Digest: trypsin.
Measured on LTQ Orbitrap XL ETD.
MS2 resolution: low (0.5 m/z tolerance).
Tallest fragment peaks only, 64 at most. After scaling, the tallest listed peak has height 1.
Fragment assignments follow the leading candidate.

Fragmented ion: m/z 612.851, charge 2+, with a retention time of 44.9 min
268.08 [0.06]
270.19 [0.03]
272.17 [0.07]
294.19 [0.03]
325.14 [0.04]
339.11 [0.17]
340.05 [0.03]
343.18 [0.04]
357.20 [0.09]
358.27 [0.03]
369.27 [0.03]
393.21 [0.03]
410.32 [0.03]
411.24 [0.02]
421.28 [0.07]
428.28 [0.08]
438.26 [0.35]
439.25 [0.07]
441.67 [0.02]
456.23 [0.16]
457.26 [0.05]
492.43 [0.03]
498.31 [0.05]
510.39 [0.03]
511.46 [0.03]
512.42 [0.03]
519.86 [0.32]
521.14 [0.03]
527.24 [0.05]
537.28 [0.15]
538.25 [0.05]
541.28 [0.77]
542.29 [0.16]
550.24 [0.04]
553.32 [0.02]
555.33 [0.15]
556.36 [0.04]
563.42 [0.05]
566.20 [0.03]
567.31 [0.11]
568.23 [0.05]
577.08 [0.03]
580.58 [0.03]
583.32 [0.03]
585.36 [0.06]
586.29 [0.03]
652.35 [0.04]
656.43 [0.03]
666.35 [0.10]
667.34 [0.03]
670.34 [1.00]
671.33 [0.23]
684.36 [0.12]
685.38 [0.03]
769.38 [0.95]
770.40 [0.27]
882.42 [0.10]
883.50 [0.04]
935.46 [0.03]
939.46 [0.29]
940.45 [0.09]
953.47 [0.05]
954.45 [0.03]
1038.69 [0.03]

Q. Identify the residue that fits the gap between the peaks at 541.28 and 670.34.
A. A gap of 129.06 fits glutamate (E), residue mass 129.04.

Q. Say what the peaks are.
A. 272.17 [y_2 +PR], 541.28 [y_5 +PTA], 670.34 [y_6 +E], 769.38 [y_7 +V], 939.46 [y_9 +GL], 519.86 [y_10^2 +V], 456.23 [b_5], 555.33 [b_6 +V], 684.36 [b_7 +E], 953.47 [b_10 +PTA], 652.35 [y_6-H2O], 268.08 [b_3-H2O], 438.26 [b_5-H2O], 537.28 [b_6-H2O], 666.35 [b_7-H2O], 935.46 [b_10-H2O], 428.28 [a_5], 882.42 [y_8 or b_9], 457.26 [b_5 iso1], 538.25 [b_6-H2O iso1], 542.29 [y_5 iso1], 556.36 [b_6 iso1], 667.34 [b_7-H2O iso1], 671.33 [y_6 iso1], 685.38 [b_7 iso1], 770.40 [y_7 iso1], 940.45 [y_9 iso1], 954.45 [b_10 iso1]

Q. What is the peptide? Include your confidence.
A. VSVGLVEPTAPR
P(correct): 99%

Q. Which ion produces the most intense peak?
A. That peak, m/z 670.34, is y_6: the last 6 residues (EPTAPR), charge 1+.

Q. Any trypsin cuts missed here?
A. No.

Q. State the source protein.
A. Transmembrane protein (TCDM_01051, V5BQW5), residues 176 to 187.